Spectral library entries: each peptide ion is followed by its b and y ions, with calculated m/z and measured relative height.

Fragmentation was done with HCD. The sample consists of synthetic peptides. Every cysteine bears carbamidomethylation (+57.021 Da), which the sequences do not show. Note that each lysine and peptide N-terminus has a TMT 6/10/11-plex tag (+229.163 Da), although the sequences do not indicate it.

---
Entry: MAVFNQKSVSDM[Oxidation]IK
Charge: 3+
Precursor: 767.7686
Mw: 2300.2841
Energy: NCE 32
mzs: [361.211,376.276,432.248,489.360,531.316,636.395,639.376,682.892,732.426,775.942,833.455,838.454,971.048]
intensities: [25,38,25,12,25,25,38,38,38,12,100,12,12]
label: ["b1","y1","b2","y2","b3","y3","b7^2","b8^2","b9^2","b10^2","b11^2","y5","y13^2"]

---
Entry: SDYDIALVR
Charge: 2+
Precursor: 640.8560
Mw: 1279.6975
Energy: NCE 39
mzs: [175.119,274.187,317.202,387.271,432.229,458.309,571.393,595.292,686.420,710.319,823.404,849.483,894.441,964.510,1007.525,1106.593]
intensities: [76,7,9,4,38,9,80,7,7,100,31,29,58,7,22,9]
label: ["y1","y2","b1","y3","b2","y4","y5","b3","y6","b4","b5","y7","b6","y8","b7","b8"]

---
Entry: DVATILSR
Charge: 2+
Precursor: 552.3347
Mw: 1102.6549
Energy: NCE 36
mzs: [175.119,262.151,345.197,375.235,515.303,589.367,616.350,660.404,729.434,759.472,842.518]
intensities: [55,8,21,3,8,3,7,4,100,55,16]
label: ["y1","y2","b1","y3","b3","y5","b4","y6","b5","y7","b6"]

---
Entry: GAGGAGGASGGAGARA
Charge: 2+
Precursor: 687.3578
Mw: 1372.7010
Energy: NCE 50
mzs: [246.156,287.192,317.193,358.229,374.215,415.250,445.252,472.272,502.273,543.309,559.295,600.330,646.327,657.352,717.364,728.389,774.385,815.421,831.407,872.442,929.464,1000.501,1016.487,1057.522]
intensities: [19,86,4,36,15,27,3,63,5,38,12,40,9,100,3,30,2,12,11,10,15,3,7,2]
label: ["y2","b1","y3","b2","y4","b3","y5","b4","y6","b5","y7","b6","y8","b7","y9","b8","y10","b9","y11","b10","b11","b12","y14","b13"]

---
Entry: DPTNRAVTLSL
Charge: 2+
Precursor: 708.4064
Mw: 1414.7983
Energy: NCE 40
mzs: [132.102,219.134,345.197,407.224,442.250,442.743,492.277,542.801,543.298,599.343,642.859,657.341,759.472,873.515,884.479,983.547,1071.616,1084.595]
intensities: [5,13,100,17,3,5,8,11,17,9,9,6,3,3,2,2,96,2]
label: ["y1","y2","b1","b5^2","b2","b6^2","b7^2","b8^2","b3","b9^2","b10^2","b4","y7","y8","b6","b7","y10","b8"]

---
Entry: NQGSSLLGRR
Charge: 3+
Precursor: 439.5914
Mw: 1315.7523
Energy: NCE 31
mzs: [166.114,175.119,194.624,251.166,307.708,331.220,344.213,351.224,388.242,394.741,423.251,472.272,487.281,501.326,529.293,571.828,614.410,616.325,701.442,703.357,816.441,845.495,929.525,986.547]
intensities: [3,86,4,11,19,3,18,21,60,9,11,17,18,48,46,65,8,40,11,100,51,2,6,5]
label: ["y2^2","y1","y3^2","y4^2","y5^2","y2","b1","y6^2","y3","y7^2","y8^2","b2","y9^2","y4","b3","b9^2","y5","b4","y6","b5","b6","y8","b7","b8"]

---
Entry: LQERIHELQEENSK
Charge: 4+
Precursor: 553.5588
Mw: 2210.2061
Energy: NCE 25
mzs: [232.158,289.179,353.700,376.276,379.219,416.914,459.600,463.308,502.614,503.803,545.628,568.325,577.351,583.642,612.653,624.867,688.896,706.393,753.417,817.939,835.436,874.960]
intensities: [7,14,3,41,7,7,59,66,79,14,100,31,83,45,17,59,59,21,48,45,14,7]
label: ["y2^2","y3^2","y4^2","y1","b7^3","b8^3","b9^3","y2","b10^3","b6^2","b11^3","b7^2","y3","b12^3","b13^3","b8^2","b9^2","y4","b10^2","b11^2","y5","b12^2"]

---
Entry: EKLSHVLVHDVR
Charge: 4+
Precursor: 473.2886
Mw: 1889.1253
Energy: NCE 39
mzs: [175.119,263.640,274.187,313.174,351.887,358.739,369.716,384.910,389.214,415.281,422.604,458.797,526.273,527.326,539.656,576.861,625.342,633.403,682.937,738.426,837.494,916.587]
intensities: [18,19,72,3,12,6,2,4,10,13,2,67,20,100,2,20,19,10,2,13,2,3]
label: ["y1","y4^2","y2","y5^2","b5^3","b2^2","y6^2","b6^3","y3","b3^2","b7^3","b4^2","y4","b5^2","b10^3","b6^2","y5","b7^2","b8^2","y6","y7","b4"]

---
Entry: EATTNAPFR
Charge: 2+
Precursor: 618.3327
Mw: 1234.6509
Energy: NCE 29
mzs: [175.119,359.213,419.240,430.250,490.277,531.298,604.320,632.345,705.368,746.388,806.416,817.425,877.453,914.478,1061.547]
intensities: [43,44,16,15,10,7,7,7,10,35,20,100,54,2,29]
label: ["y1","b1","y3","b2","y4","b3","y5","b4","y6","b5","y7","b6","y8","b7","b8"]

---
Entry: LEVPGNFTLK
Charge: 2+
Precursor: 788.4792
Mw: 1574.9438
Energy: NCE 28
mzs: [343.254,376.276,472.297,489.360,503.300,552.834,571.365,590.407,668.418,725.440,737.476,839.482,851.519,908.540,986.551,1005.593,1104.661,1200.683,1233.704]
intensities: [25,25,62,7,5,3,100,8,2,2,5,4,2,3,2,57,9,2,6]
label: ["b1","y1","b2","y2","y7^2","y8^2","b3","y3","b4","b5","y4","b6","y5","y6","b7","y7","y8","b9","y9"]